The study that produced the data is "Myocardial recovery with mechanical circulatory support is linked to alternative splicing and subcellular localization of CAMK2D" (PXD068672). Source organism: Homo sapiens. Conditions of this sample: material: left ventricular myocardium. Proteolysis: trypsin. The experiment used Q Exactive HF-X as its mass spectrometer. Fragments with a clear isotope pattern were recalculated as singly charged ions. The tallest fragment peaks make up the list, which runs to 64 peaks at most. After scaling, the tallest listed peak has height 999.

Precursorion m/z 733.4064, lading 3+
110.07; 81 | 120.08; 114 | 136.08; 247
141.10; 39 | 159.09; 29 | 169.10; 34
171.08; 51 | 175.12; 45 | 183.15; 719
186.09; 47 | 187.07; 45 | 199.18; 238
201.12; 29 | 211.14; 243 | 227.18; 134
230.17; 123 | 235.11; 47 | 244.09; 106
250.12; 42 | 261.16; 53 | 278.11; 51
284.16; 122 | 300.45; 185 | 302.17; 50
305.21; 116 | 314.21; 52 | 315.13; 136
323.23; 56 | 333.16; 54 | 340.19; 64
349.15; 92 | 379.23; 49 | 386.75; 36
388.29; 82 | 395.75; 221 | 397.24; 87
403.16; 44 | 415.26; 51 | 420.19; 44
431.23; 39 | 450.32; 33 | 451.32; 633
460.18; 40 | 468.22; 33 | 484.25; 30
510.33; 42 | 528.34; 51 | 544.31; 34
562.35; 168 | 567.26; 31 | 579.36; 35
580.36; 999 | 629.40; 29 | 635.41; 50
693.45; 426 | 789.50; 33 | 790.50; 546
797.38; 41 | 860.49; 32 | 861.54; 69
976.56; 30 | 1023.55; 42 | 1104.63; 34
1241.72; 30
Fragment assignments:
m/z 451.32: y1 +K(+304.21)
m/z 580.36: y2 +E
m/z 693.45: y3 +I
m/z 790.50: y4 +P
m/z 395.75: y4^2
m/z 861.54: y5 +A
m/z 976.56: y6 +D
m/z 1104.63: y8 +GA
m/z 227.18: b2 +LL
m/z 314.21: b3 +S
m/z 415.26: b4 +T
m/z 528.34: b5 +L
m/z 860.49: b8 +FAN
m/z 1023.55: b9 +Y
m/z 562.35: y2-18
m/z 386.75: y4-18^2
m/z 397.24: b4-18
m/z 510.33: b5-18
m/z 199.18: a2
m/z 141.10: int AP-28
m/z 169.10: int AP
m/z 183.15: int PI-28
m/z 186.09: int AN
m/z 187.07: int AD
m/z 201.12: int LS
m/z 211.14: int PI
m/z 235.11: int YA
m/z 244.09: int GAD
m/z 250.12: int NY-28
m/z 261.16: int LF
m/z 278.11: int NY
m/z 284.16: int LST-18
m/z 302.17: int LST
m/z 315.13: int AGAD
m/z 333.16: int FAN
m/z 340.19: int PIE
m/z 349.15: int ANY
m/z 420.19: int ANYA
m/z 120.08: immonium F
m/z 136.08: immonium Y
m/z 305.21: whole tag
Proposed peptide: LLSTLFANYAGADAPIEK(+304.21) (prob. 99%)
Elemental formula: C95[13C]7H161N21[15N]2O30
Calculated mass: 2197.1955 Da
Matched intensity: 84%
Protein's organism: Homo sapiens
Residues whose order the peaks leave open: F6-N8, G11-A12